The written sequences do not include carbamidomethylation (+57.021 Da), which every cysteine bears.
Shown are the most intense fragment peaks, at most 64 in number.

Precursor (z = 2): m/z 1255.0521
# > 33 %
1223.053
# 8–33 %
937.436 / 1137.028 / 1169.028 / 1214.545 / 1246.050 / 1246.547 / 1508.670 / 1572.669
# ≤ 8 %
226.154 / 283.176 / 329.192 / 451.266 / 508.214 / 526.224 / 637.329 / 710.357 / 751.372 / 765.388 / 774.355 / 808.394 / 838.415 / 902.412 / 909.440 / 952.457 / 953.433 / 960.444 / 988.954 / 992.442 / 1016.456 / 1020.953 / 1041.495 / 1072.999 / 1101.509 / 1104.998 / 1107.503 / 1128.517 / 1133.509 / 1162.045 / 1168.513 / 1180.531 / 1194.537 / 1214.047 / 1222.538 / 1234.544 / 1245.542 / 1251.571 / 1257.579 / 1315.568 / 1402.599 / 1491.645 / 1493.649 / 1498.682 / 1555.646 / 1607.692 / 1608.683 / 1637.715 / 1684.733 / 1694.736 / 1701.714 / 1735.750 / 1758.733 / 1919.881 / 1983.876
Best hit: GDAGPAGPKGEP[+15.9949]GSP[+15.9949]GENGAP[+15.9949]GQM[+15.9949]GPR 0.70; or other 0.30
Fragment annotation: 226.154 = PK internal; 283.176 = GPK internal; 329.192 = y3; 451.266 = PAGPK internal; 508.214 = b7-18; 526.224 = b7; 710.357 = y7-64; 751.372 = b9; 774.355 = y7; 808.394 = b10; 838.415 = y9-64; 902.412 = y9; 909.440 = a11; 937.436 = b11; 952.457 = y10-64; 960.444 = y20-64^2; 988.954 = y21-64^2; 992.442 = y20^2; 1016.456 = y10; 1020.953 = y21^2; 1072.999 = y23-64^2; 1101.509 = y24-64^2; 1104.998 = y23^2; 1107.503 = b13; 1133.509 = y24^2; 1137.028 = y25-64^2; 1169.028 = y25^2; 1194.537 = b14; 1223.053 = parent-64^2; 1246.050 = parent-18^2; 1246.547 = parent-17^2; 1251.571 = y13-64; 1315.568 = y13; 1402.599 = y14; 1493.649 = b17; 1508.670 = y16-64; 1555.646 = y16-17; 1572.669 = y16; 1607.692 = b18; 1608.683 = b18 iso1; 1637.715 = y17-64; 1694.736 = y18-64; 1701.714 = y17; 1735.750 = b20; 1758.733 = y18; 1919.881 = y20-64; 1983.876 = y20

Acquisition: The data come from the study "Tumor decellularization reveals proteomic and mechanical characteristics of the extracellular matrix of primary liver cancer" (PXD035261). The sample is from Homo sapiens. Cleavage enzyme: trypsin. The fragmentation method was HCD, and the measurements were made on Orbitrap Fusion Lumos.